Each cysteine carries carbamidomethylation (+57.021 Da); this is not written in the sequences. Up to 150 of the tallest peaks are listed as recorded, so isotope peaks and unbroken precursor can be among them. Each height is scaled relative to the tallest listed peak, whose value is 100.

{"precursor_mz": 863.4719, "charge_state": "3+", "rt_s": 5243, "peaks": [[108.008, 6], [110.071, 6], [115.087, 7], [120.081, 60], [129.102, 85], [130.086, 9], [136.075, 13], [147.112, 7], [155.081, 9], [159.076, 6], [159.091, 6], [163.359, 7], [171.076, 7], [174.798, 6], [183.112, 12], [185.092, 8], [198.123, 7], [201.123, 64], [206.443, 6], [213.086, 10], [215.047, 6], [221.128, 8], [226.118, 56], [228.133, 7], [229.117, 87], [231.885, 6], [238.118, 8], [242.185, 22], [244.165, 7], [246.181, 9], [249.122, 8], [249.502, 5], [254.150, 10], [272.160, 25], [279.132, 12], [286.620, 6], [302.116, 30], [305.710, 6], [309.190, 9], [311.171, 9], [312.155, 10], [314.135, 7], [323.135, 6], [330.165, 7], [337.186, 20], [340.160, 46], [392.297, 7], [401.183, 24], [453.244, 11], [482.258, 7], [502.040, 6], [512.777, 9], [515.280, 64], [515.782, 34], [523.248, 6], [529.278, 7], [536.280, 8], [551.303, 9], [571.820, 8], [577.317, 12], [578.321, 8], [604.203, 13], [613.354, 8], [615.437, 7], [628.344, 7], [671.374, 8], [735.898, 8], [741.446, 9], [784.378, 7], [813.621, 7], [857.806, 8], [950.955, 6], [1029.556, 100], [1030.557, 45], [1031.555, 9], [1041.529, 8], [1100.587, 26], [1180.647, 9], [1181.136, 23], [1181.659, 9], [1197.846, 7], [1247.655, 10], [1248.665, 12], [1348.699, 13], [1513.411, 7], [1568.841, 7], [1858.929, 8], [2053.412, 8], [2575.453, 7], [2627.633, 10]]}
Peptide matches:
1. VETGILKPGM(ox)VVTFAPQNITTEVK (confidence 85%)
Modifications: oxidation on M10
Molecular formula: C116H194N28O36S
Monoisotopic mass: 2587.3931 Da
Source protein: Elongation factor 1-alpha (Bm5195, A0A1I9G191)
Protein positions: 267-290
Protein's organism: Brugia malayi
Observed mass: 2587.394 Da
Order not fixed by the main ion series: V1-E2, G4-L6, P8-V12, P16-I19, T20-E22
Fragment annotation: imm F = 120.081, y1-H2O+ = 129.102, y1-NH3+ = 130.086, y1+ = 147.112, int PG = 155.081, int TG = 159.076, int PQ-CO = 198.123, a2+ = 201.123, int TF-CO = 221.128, int PQ = 226.118, int NI = 228.133, b2+ = 229.117, int LK = 242.185, y2+ = 246.181, int TF = 249.122, int TGI-H2O = 254.150, int TGI = 272.160, int PGM(ox) = 302.116, b3-H2O+ = 312.155, b3+ = 330.165, y6-NH3++ = 337.186, int PQN = 340.160, int PGM(ox)V = 401.183, int PQNI = 453.244, b5-H2O+ = 482.258, b10-H2O++ = 512.777, y9++ = 515.280, y9++ iso1 = 515.782, y5+ = 577.317, y5+ iso1 = 578.321, b6+ = 613.354, b13++ = 671.374, b14-H2O++ = 735.898, b7+ = 741.446, y9+ = 1029.556, y9+ iso1 = 1030.557, y9+ iso2 = 1031.555, y10+ = 1100.587, y22++ = 1180.647, y11+ = 1247.655, y11+ iso1 = 1248.665, y12+ = 1348.699

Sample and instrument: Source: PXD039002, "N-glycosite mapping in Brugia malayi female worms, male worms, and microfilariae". The sample comes from Brugia malayi. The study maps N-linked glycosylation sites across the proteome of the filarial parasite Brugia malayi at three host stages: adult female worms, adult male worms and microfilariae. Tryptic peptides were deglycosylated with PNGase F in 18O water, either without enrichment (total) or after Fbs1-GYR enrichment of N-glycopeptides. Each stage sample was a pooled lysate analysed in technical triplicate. Sample conditions: material: whole worms; time: adult female; treatment: PNGase F deglycosylation in 18O water; extract: total tryptic peptides (no enrichment). Protease: trypsin. Instrument: Q Exactive, HCD.